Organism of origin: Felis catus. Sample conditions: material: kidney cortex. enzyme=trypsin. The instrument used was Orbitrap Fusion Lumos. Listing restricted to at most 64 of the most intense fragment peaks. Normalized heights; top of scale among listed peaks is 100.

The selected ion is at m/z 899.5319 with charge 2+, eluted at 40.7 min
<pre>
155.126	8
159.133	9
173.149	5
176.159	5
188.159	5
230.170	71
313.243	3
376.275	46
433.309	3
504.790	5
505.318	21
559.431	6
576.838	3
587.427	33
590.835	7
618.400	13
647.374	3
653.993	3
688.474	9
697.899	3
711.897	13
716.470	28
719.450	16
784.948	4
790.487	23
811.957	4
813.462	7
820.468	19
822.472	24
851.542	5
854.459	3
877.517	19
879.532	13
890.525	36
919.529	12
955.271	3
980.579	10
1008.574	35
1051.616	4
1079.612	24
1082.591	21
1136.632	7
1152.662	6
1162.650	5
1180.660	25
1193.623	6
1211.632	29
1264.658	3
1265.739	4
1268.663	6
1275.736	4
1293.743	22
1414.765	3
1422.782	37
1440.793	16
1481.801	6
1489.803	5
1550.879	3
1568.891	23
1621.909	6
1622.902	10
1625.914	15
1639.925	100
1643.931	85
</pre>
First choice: [TMT6plex]-K[TMT6plex]EYEATLEK[TMT6plex] (prob. 99%)
Calculated monoisotopic mass: 1797.0493 Da
Precursor mass error: -0.0 ppm
Matched intensity: 58%
Bonds covered: 8 of 8
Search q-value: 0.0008
From protein: Albumin (ALB, P49064)
Taxon: Felis catus
Residues the ladder does not order: none
Fragment annotation: whole tag 230.17; y1+ 376.28; b8+ 1422.78; precursor-H2O++ 890.53; b4+ 1008.57; b1+ 587.43; y8+ 1211.63; b2+ 716.47; b6+ 1180.66; b5+ 1079.61; y5+ 790.49; b7+ 1293.74; y2+ 505.32; y7+ 1082.59; y4+ 719.45; y3+ 618.40; b3+ 879.53; b8++ 711.90; y6+ 919.53; a4+ 980.58; a2+ 688.47; b6++ 590.84; a6+ 1152.66; y8-H2O+ 1193.62; a1+ 559.43; b6-H2O+ 1162.65; a3+ 851.54; b4++ 504.79; a5+ 1051.62; b7-H2O+ 1275.74; b7++ 647.37